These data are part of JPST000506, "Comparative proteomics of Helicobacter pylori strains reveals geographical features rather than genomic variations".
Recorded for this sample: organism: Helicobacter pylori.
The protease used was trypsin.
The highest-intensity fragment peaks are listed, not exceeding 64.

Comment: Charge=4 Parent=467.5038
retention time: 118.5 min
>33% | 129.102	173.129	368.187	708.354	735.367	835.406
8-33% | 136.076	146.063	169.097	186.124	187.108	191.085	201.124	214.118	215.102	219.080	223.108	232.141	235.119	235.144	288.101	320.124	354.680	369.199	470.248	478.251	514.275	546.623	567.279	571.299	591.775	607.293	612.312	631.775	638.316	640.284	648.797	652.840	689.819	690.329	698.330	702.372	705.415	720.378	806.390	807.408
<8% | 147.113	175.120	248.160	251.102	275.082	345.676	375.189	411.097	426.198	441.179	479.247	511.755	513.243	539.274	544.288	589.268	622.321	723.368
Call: TKPHVNIGTIGHVDH[+57.0215]GK
Match probability: 30%
Lower-ranked matches: TKPHVNIGTIGHVD[+57.0215]HGK 10%
The site of the modification is ambiguous.
Explained peaks under the best match: {"147.113": "y1", "513.243": "y4", "612.312": "y5", "375.189": "y6++", "806.390": "y7", "539.274": "y10++", "652.840": "y12++", "702.372": "y13++", "514.275": "y14+++", "546.623": "y15+++", "129.102": "y1-H2O", "186.124": "y2-H2O", "187.108": "y2-NH3"}